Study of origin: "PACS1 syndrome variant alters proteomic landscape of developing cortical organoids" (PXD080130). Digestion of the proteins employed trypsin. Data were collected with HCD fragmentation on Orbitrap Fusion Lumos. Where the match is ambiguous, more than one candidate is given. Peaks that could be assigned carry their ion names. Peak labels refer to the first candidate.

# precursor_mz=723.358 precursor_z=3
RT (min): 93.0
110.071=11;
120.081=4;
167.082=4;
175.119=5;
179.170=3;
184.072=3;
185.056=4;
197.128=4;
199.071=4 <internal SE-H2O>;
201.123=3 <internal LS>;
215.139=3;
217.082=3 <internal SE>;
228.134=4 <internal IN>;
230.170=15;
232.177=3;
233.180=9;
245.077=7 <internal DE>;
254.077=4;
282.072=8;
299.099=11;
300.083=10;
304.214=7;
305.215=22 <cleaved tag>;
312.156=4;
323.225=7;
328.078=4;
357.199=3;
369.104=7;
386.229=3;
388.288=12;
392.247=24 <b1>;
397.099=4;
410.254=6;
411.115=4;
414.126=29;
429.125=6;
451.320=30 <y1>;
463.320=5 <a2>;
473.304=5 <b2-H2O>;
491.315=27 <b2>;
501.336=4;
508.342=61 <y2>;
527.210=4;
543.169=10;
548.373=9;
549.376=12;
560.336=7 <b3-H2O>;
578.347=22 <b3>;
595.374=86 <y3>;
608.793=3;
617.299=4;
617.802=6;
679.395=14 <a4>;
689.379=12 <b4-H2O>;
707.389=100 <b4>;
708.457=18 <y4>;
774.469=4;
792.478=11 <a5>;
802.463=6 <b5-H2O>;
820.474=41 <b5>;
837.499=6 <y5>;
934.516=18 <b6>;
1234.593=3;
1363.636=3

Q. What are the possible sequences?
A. [TMTpro]-SVSEINS[Phospho]DDELSGK[TMTpro]
Estimated probability: 0.99

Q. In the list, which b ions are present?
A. b1, b2, b3, b4, b5 and b6.

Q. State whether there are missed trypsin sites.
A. Count: 0.

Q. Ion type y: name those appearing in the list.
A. y1, y2, y3, y4 and y5.

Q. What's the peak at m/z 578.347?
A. At m/z 578.347 the ion is b3, which denotes the first 3 residues (SVS), charge 1+.